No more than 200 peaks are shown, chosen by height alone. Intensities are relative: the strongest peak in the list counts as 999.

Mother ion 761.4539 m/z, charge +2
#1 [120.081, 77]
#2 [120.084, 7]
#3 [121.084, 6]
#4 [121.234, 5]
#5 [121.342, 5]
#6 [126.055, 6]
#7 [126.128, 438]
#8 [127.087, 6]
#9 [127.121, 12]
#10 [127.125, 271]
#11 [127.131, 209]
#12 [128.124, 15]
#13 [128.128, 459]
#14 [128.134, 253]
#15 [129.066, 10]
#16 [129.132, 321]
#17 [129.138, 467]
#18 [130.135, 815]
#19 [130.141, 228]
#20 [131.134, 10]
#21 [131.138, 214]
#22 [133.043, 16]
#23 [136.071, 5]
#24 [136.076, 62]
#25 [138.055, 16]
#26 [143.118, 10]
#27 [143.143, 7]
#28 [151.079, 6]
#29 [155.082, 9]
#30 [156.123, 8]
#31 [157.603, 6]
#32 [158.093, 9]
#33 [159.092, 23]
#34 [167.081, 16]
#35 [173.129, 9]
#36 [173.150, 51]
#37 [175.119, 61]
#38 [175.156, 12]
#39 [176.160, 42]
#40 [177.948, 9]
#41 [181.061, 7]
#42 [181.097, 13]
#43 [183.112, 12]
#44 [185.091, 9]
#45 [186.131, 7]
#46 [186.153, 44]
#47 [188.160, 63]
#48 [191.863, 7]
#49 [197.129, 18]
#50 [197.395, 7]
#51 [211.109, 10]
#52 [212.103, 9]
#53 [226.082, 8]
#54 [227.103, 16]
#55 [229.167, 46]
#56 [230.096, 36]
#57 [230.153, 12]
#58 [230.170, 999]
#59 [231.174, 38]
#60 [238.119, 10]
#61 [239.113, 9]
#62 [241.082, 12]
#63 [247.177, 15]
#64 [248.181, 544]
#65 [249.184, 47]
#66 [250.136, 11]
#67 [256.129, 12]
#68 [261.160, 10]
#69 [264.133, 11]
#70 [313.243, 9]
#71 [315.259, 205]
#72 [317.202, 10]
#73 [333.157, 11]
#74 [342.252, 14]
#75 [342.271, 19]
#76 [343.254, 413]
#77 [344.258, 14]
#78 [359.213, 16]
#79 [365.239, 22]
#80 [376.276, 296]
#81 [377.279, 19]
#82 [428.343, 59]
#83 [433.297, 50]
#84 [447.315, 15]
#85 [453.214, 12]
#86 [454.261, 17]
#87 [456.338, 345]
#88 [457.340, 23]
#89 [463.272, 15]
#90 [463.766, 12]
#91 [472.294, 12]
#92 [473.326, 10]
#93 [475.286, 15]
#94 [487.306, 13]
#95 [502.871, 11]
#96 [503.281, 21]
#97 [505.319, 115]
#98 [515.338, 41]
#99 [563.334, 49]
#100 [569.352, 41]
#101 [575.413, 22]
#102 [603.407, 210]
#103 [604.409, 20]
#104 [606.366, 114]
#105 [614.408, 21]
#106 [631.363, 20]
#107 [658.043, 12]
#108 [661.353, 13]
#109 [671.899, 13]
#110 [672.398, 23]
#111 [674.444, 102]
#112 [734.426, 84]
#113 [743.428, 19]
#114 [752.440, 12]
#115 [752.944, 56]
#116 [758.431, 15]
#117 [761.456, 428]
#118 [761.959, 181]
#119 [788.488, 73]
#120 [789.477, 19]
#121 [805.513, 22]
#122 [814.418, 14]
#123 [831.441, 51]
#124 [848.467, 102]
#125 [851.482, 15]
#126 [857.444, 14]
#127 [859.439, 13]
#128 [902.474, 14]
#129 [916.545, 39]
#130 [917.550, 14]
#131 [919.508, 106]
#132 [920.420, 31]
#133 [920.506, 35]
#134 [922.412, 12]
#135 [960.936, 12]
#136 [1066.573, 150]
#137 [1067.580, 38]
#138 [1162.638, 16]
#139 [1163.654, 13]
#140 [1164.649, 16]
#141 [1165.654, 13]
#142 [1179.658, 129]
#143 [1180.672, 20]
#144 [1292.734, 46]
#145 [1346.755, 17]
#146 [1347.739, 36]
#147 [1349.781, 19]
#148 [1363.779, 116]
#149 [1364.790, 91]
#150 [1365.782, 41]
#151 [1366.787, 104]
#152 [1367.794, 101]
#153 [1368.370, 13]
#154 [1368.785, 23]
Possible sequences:
  [TMT6plex]-LLFANQTEK[TMT6plex] | 99%
Precursor mass error: -2.3 ppm
Cleavages seen: 8 of 8
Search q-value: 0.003
Precursor neutral mass: 1520.893 Da
Stretches of unproven order: none
Marked peaks:
y1 376.276
y2 505.319
y3 606.366
y4 734.426
y5 848.467
y6 919.508
y7 1066.573
y8 1179.658
b1 343.254
b2 456.338
b3 603.407
b4 674.444
b5 788.488
b6 916.545
y2-H2O 487.306
y5-NH3 831.441
y6-NH3 902.474
y8-NH3 1162.638
a1 315.259
a2 428.343
a3 575.413
prec-NH3^2 752.944
prec^2 761.456
internal LF 261.160
internal FAN 333.157
F immonium 120.081
tag ion 230.170
reporter ion 126.128
reporter ion 127.121
reporter ion 127.125
reporter ion 127.131
reporter ion 128.124
reporter ion 128.128
reporter ion 128.134
reporter ion 129.132
reporter ion 129.138
reporter ion 130.135
reporter ion 130.141
reporter ion 131.134
reporter ion 131.138
F immonium M+1 121.084
tag ion M+1 231.174
b1 M+1 344.258
y1 M+1 377.279
b2 M+1 457.340
b3 M+1 604.409
prec^2 M+1 761.959
b6 M+1 917.550
y6 M+1 920.506
y7 M+1 1067.580
y8 M+1 1180.672

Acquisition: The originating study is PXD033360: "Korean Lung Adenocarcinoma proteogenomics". Source species: Homo sapiens. Sample details: material: lung tissue; clinical group: never-smoker lung adenocarcinoma without EGFR or ALK alteration; extract: tryptic peptides, high-pH reversed-phase fraction, global proteome; fraction: 23. Proteins were proteolysed with trypsin. Data were collected with HCD fragmentation on Q Exactive.